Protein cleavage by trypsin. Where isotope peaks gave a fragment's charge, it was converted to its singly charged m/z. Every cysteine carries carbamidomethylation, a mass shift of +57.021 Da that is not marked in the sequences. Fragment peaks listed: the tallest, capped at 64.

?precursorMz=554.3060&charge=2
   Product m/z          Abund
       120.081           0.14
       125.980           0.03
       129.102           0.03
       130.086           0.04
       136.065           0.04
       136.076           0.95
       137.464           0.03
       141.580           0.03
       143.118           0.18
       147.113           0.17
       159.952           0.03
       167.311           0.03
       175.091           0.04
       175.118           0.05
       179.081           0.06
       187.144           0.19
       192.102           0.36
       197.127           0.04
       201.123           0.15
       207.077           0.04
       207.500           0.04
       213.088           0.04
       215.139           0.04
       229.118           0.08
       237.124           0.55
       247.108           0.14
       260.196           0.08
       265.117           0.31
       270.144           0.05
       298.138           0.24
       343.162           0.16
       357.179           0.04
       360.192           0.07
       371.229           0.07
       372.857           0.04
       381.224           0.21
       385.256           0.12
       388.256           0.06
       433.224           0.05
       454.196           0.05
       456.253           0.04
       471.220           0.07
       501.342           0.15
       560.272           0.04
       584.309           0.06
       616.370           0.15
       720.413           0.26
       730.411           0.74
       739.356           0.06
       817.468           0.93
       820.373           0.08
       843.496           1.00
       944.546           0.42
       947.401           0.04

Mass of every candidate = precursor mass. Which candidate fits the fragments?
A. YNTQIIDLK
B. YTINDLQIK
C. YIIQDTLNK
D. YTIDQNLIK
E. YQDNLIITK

B
Matched b and y ion counts: 3 for A, 9 for B, 2 for C, 6 for D and 2 for E.

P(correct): 99%
Peak identities: 843.50: y7, 136.08: imm Y, 730.41: y6, 237.12: a2, 944.55: y8, 265.12: b2, 187.14: internal TI-28, 147.11: y1, 343.16: internal IND, 616.37: y5, 501.34: y4, 201.12: internal DL-28, 247.11: b2-18, 229.12: internal DL, 260.20: y2, 471.22: internal NDLQ, 360.19: b3-18, 371.23: y3-17, 388.26: y3, 215.14: internal TI, 197.13: internal TI-18, 130.09: y1-17, 357.18: internal DLQ, 129.10: y1-18